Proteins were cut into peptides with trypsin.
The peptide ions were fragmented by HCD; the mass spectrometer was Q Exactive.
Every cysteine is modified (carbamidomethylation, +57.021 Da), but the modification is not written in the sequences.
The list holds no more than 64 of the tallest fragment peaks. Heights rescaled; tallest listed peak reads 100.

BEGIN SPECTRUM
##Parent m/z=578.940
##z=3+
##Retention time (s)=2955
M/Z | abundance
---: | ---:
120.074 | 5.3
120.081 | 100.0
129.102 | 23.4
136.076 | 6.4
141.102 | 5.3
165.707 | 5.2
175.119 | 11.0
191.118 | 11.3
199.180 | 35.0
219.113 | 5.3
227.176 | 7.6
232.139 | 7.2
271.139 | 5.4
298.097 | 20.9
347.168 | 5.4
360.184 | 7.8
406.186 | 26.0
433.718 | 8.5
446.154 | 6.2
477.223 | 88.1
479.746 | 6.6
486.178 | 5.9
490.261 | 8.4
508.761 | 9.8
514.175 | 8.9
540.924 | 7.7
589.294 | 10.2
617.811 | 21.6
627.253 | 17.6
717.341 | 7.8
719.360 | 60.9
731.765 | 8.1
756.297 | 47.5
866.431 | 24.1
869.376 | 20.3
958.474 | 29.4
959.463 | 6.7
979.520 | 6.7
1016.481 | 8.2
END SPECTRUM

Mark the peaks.
120.08: immonium F
175.12: y1
298.10: b2
360.18: y5^2
406.19: y3
433.72: y6^2
477.22: y4
486.18: a4
490.26: y7^2
514.18: b4
627.25: b5
719.36: y5
756.30: b6
866.43: y6
869.38: b7
979.52: y7

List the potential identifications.
HCSELELFK[GG]AACR
Reliability: 99%

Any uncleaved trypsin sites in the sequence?
Zero missed sites.

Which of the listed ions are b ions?
b2, b4, b5, b6 and b7.

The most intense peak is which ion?
m/z 120.081 = immonium F; the immonium ion of phenylalanine.

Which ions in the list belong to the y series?
y1, y3, y4, y5, y6 and y7.